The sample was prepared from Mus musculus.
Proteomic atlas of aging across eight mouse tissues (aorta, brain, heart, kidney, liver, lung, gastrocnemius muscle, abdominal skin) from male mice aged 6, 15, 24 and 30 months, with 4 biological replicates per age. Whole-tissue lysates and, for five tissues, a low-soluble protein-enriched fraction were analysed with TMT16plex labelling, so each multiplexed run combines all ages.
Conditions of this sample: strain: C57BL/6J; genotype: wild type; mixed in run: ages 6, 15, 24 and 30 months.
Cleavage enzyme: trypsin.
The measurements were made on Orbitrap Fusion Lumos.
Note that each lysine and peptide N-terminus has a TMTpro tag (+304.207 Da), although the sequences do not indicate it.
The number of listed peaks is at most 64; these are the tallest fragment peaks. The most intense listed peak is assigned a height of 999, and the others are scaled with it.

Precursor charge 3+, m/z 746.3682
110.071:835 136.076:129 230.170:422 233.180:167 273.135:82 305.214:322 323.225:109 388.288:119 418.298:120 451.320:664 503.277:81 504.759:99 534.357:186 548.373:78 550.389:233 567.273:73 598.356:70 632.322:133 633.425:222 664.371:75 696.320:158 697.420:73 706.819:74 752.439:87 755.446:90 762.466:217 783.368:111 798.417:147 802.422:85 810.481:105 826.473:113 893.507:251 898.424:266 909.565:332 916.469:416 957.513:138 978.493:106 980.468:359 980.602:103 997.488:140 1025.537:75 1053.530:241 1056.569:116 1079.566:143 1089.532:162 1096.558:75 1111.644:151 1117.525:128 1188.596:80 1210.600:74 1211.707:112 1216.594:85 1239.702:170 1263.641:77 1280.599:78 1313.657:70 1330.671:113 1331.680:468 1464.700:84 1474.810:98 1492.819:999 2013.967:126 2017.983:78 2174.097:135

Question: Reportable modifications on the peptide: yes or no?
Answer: Yes; oxidation on M1 and oxidation on M11.

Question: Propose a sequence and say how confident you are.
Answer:
- M[Oxidation]DEIGNHYMEM[Oxidation]VK, fairly confident, 95%

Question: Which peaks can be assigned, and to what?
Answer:
* 110.07 = imm H
* 136.08 = imm Y
* 305.21 = cleaved tag
* 451.32 = y1
* 503.28 = b2-CH4SO
* 550.39 = y2
* 567.27 = b2
* 632.32 = b3-CH4SO
* 633.43 = y3-CH4SO
* 696.32 = b3
* 697.42 = y3
* 762.47 = y4-CH4SO
* 802.42 = b5-CH4SO
* 826.47 = y4
* 893.51 = y5-CH4SO
* 916.47 = b6-CH4SO
* 957.51 = y5
* 980.47 = b6
* 1053.53 = b7-CH4SO
* 1056.57 = y6-CH4SO
* 1089.53 = a7
* 1117.53 = b7
* 1216.59 = b8-CH4SO
* 1280.60 = b8

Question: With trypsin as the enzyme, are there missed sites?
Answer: None.

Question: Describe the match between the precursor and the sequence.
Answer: m/z (calc) = 746.3681; error = +0.2 ppm.